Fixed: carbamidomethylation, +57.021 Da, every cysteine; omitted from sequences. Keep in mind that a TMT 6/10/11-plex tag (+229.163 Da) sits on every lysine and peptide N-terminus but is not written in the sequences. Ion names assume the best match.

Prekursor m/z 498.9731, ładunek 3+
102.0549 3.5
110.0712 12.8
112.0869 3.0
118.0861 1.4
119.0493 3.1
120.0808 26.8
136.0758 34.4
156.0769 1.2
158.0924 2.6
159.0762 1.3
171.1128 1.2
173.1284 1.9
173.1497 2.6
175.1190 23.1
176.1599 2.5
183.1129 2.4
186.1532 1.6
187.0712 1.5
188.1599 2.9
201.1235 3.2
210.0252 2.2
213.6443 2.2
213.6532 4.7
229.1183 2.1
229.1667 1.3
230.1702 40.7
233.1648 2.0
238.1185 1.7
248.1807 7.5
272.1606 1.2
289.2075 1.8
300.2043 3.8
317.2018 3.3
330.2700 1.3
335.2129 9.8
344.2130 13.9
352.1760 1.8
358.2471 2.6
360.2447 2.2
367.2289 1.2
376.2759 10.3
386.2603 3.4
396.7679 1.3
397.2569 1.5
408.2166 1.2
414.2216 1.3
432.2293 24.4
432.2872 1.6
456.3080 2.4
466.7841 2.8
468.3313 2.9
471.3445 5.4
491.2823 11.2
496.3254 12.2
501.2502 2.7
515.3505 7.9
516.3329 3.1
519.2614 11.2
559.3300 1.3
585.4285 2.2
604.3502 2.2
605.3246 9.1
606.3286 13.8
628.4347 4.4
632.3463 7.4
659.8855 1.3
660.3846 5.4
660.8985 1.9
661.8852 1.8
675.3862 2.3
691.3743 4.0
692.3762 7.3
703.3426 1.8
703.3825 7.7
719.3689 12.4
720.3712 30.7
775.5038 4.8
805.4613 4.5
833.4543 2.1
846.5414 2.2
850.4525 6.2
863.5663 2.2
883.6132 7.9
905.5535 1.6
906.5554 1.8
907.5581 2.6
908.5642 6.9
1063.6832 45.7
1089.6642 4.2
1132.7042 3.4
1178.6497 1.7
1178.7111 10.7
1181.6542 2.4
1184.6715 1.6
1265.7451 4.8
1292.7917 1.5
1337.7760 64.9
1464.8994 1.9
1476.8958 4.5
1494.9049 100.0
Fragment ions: 175.1190 [y1 +R], 396.7679 [y4²⁺ +FIK], 863.5663 [y5 +A], 432.2872 [y5²⁺], 1063.6832 [y7 +SL], 1178.7111 [y8 +N(deam)], 317.2018 [b1 +S], 432.2293 [b2 +N(deam)], 519.2614 [b3 +S], 632.3463 [b4 +L], 703.3825 [b5 +A], 850.4525 [b6 +F], 660.8985 [b8²⁺ +IK], 158.0924 [y1-NH3], 515.3505 [y2-NH3], 628.4347 [y3-NH3], 775.5038 [y4-NH3], 846.5414 [y5-NH3], 414.2216 [b2-H2O], 501.2502 [b3-H2O], 289.2075 [a1], 604.3502 [a4], 675.3862 [a5], 1494.9049 [precursor], 272.1606 [SLA internal], 112.0869 [imm. R-NH3], 120.0808 [imm. F], 230.1702 [tag ion]
Possible identities:
1. SN(deam)SLAFIKR (99%)
Mods: deamidation on N2
Formula: C62[13C]8H117N15[15N]2O18
Error: +0.2 ppm
Share of listed intensity explained: 46%
Cleavages seen: 7 of 8
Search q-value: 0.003
Protein: Cytoplasmic dynein 1 heavy chain 1 (DYNC1H1, Q14204)
Species: Homo sapiens
Neutral mass: 1493.897 Da

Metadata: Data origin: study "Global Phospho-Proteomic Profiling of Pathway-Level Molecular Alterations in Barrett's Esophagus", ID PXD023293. Taxonomy: Homo sapiens. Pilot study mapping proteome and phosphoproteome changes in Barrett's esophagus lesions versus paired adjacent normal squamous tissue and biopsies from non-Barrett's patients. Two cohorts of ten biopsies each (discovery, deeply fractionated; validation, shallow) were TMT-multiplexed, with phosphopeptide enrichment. Sample details: material: esophageal biopsy; multiplexed: Barrett's esophagus, paired adjacent normal and non-Barrett's control biopsies. Digestion of the proteins employed trypsin. Analysis was carried out on Q Exactive HF-X. Fragment m/z values are singly charged equivalents where a charge could be assigned, and as recorded otherwise.